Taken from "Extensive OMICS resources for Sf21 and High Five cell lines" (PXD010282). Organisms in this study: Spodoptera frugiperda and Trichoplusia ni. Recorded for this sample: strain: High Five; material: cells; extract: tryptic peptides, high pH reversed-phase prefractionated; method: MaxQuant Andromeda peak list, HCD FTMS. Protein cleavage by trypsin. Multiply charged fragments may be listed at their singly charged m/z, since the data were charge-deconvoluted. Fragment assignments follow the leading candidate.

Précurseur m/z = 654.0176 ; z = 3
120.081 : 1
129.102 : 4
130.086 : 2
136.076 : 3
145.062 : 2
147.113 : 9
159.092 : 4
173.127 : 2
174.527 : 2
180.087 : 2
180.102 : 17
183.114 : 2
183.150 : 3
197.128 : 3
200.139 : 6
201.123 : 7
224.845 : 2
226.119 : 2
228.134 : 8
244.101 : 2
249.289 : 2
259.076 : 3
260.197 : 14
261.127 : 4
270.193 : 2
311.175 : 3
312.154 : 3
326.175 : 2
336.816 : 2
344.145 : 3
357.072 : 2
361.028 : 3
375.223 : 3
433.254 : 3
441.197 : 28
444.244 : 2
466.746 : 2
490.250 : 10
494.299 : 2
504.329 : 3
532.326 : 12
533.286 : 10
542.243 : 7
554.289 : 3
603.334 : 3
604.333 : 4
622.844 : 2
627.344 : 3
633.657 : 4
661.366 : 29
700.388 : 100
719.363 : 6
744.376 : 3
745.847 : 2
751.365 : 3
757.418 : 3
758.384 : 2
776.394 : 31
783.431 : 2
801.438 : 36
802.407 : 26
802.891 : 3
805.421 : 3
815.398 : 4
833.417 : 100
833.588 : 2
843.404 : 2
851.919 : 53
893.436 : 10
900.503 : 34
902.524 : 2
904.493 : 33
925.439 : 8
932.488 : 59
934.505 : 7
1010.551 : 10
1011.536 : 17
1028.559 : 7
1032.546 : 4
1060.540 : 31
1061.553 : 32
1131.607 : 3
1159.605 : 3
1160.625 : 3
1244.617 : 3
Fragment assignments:
129.102 y1-H2O
130.086 y1-NH3
136.076 Y immonium
147.113 y1
173.127 int. VT-CO
183.114 int. VT-H2O
200.139 int. VQ-CO
201.123 int. VT
228.134 int. VQ
260.197 y2
270.193 b2
344.145 int. VEN(deam)
375.223 y3
433.254 b3
441.197 int. PIDD
466.746 b8²⁺
490.250 y4
504.329 a4
532.326 b4
603.334 y5
661.366 b5
700.388 y6
758.384 b6-H2O
776.394 b6
783.431 y7-H2O
801.438 y7
805.421 a7
815.398 b7-H2O
833.417 b7
900.503 y8
904.493 a8
932.488 b8
1010.551 y9-H2O
1011.536 y9-NH3
1028.559 y9
1032.546 a9
1060.540 b9
1131.607 a10
1159.605 b10
Likeliest peptide: RLYVEN(deam)GVQVTPIDDLK
Match confidence: 99%
Elemental formula: C87H142N22O29; Monoisotopic mass: 1959.0313 Da; Precursor error: -0.2 ppm; Share of listed intensity explained: 70%; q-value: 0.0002; Taxon: Trichoplusia ni